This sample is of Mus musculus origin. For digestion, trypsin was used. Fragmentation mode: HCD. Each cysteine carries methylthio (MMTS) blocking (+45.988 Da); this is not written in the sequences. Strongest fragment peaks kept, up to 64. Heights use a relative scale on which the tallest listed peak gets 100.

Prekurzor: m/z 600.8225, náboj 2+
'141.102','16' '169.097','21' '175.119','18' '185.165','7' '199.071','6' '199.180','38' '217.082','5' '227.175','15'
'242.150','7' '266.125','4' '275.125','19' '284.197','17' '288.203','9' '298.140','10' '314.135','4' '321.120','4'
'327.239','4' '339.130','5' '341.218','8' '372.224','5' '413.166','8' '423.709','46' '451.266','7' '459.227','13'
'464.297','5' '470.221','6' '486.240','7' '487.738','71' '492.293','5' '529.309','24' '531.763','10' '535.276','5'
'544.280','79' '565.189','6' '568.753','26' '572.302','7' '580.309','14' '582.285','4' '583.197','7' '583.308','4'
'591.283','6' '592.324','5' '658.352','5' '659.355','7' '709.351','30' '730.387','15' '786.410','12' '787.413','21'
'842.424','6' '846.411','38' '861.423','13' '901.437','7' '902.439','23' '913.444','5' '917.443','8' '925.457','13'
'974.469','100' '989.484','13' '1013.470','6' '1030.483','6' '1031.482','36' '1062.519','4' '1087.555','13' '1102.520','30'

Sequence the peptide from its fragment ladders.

The precursor ion at m/z 600.8225 carries charge 2+, so its neutral mass is 1199.630 Da.

y series read C-terminus first; origin at water plus a proton (19.018):
y1 175.119: +156.101 = R
y2 288.203: +113.084 = L/I
y3 451.266: +163.063 = Y
y4 580.309: +129.043 = E
y5 709.351: +129.042 = E
y6 846.411: +137.060 = H
y7 917.443: +71.032 = A
y8 974.469: +57.026 = G
y9 1087.555: +113.086 = L/I
Gap between the last y ion and the whole peptide (MH+): 113.08 = L/I

b ladder (N-terminus first), start = proton (1.007):
b2 227.175: +226.168 = perhaps L/I + L/I
b3 284.197: +57.022 = G
b5 492.293: +208.096 = a mass that would fit A + H
b? 913.444: +421.151 = residues left unassigned
From the last b ion up to MH+ less water: 269.18 = a mass that would fit L/I + R

The sequence assigned to this spectrum is ILGAHEEYIR, and its computed mass is 1199.630 Da. The ladders do not distinguish L from I.

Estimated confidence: 99%
Explained peaks: 175.119 y1, 199.180 a2, 227.175 b2, 242.150 int(LGA), 266.125 int(GAH), 284.197 b3, 288.203 y2, 423.709 y6(2+), 451.266 y3, 459.227 y7(2+), 464.297 a5, 487.738 y8(2+), 492.293 b5, 535.276 y9-H2O(2+), 544.280 y9(2+), 580.309 y4, 709.351 y5, 846.411 y6, 913.444 b8, 917.443 y7, 974.469 y8, 1087.555 y9